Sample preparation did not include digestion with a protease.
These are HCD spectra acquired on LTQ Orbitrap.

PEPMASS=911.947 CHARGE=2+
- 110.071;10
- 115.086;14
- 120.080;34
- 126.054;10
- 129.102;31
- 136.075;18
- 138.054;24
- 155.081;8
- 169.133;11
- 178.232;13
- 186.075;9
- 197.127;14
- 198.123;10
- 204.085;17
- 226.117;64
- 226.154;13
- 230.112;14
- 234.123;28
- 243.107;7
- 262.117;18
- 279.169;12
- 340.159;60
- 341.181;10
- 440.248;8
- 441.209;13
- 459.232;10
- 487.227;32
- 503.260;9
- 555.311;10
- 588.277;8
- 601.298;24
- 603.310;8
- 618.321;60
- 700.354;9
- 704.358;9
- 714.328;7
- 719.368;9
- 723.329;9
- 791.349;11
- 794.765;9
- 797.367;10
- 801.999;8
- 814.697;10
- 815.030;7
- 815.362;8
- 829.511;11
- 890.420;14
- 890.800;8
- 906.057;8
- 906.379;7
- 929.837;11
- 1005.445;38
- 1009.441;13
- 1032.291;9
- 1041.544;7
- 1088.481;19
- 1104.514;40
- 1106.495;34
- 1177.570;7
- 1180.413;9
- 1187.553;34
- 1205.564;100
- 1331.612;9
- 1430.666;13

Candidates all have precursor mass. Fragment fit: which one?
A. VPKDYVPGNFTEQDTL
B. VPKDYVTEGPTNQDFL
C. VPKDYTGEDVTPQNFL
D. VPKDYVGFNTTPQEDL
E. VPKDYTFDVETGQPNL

Answer: C
Series b and y, matched ions: 3 for A, 4 for B, 12 for C, 3 for D and 4 for E.

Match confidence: 0.99
Ion assignments:
mz,ion
1205.564,b11
340.159,PQN internal
618.321,y5
1104.514,b10
1005.445,b9
120.080,immonium F
1187.553,b11-H2O
487.227,PQNF internal
601.298,y5-NH3
136.075,immonium Y
890.420,b8
197.127,b2
441.209,TPQN internal
1430.666,b13
279.169,y2
169.133,a2
341.181,PKD internal
719.368,y6
704.358,b6
503.260,y4-H2O
440.248,b4
603.310,b5
1177.570,a11